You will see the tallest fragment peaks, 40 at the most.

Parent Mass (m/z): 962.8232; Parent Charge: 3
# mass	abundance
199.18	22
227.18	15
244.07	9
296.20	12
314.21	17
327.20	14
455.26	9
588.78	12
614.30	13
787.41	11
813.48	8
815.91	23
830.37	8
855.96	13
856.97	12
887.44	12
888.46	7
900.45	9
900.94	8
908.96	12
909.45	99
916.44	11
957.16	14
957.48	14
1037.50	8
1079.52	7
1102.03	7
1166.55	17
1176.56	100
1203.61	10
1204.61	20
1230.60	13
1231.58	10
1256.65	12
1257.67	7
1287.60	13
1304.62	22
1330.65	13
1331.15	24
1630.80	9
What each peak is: 787.41 is y6, 916.44 is y7 +E, 1079.52 is y8 +Y, 1176.56 is y9 +P, 588.78 is y9++, 1304.62 is y10 +Q, 1630.80 is y13 +PTK, 815.91 is y13++, 1037.50 is y16++ +WQE, 1102.03 is y17++ +E, 1166.55 is y18++ +E, 1230.60 is y19++ +K, 1330.65 is y21++ +SL, 227.18 is b2 +LL, 314.21 is b3 +S, 813.48 is b7, 1256.65 is b10 +WQE, 855.96 is b14++, 1287.60 is y10-NH3, 296.20 is b3-H2O, 199.18 is a2, 957.16 is precursor-NH3+++, 327.20 is int(PTK), 455.26 is int(PTKQ), 1331.15 is y21++ iso1
Putative peptide: LLSLKEEWQEPTKQPYEQQENLR (0.99)
Mods: none
Molecular formula: C128H200N34O42
Explained intensity: 63%
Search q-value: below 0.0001
From protein: RRM domain-containing protein (NEMVEDRAFT_v1g113484, A7SCN6)
Protein positions: 106-128

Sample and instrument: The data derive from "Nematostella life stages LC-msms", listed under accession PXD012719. Derived from Nematostella vectensis. Protease for the digest: trypsin. The instrument in this experiment was Q Exactive; ions were fragmented by HCD.